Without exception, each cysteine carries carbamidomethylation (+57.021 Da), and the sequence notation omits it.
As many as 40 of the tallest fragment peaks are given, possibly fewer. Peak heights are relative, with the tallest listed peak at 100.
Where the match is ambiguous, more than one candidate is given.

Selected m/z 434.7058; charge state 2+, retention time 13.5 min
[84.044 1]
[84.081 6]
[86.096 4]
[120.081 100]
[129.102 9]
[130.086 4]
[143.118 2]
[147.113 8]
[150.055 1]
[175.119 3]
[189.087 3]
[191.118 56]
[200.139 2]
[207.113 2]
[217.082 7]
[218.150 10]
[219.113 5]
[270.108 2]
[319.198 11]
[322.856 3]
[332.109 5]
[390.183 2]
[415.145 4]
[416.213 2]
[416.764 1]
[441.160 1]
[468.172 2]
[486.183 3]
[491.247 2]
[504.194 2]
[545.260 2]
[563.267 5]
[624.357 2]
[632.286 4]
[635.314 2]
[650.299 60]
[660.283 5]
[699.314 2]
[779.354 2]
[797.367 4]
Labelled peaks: 147.113 y1 | 218.150 y2 | 319.198 y3 | 563.267 y5 | 650.299 y6 | 797.367 y7 | 219.113 b2 | 129.102 y1-18 | 130.086 y1-17 | 200.139 y2-18 | 416.213 y4-18 | 545.260 y5-18 | 632.286 y6-18 | 779.354 y7-18 | 390.183 y7-18^2 | 191.118 a2 | 189.087 internal SE-28 | 217.082 internal SE | 332.109 internal SED | 84.044 imm E-18 | 84.081 imm K-17 | 120.081 imm F
First choice: AFSEDTAK
Certainty: confident, 99%
Not ruled out: none close
Formula: C37H57N9O15 | Explained intensity: 88% | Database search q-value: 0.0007 | From protein: glutamate synthase (ferredoxin) (KIW84_032656, A0A9D4XTP6) | Protein positions: 876-883 | Order not fixed by the main ion series: E4-D5

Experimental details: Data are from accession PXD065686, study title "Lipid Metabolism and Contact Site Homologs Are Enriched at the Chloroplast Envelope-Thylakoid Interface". Material from Lathyrus oleraceus was analysed. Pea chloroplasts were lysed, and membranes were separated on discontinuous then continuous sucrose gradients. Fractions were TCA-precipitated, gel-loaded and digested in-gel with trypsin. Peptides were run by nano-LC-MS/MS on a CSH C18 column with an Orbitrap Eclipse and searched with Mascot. Sample details: material: chloroplast membrane fraction; extract: sucrose gradient membrane fraction, in-gel tryptic digest. Digestion: trypsin. Mass spectrometer used: Orbitrap Eclipse.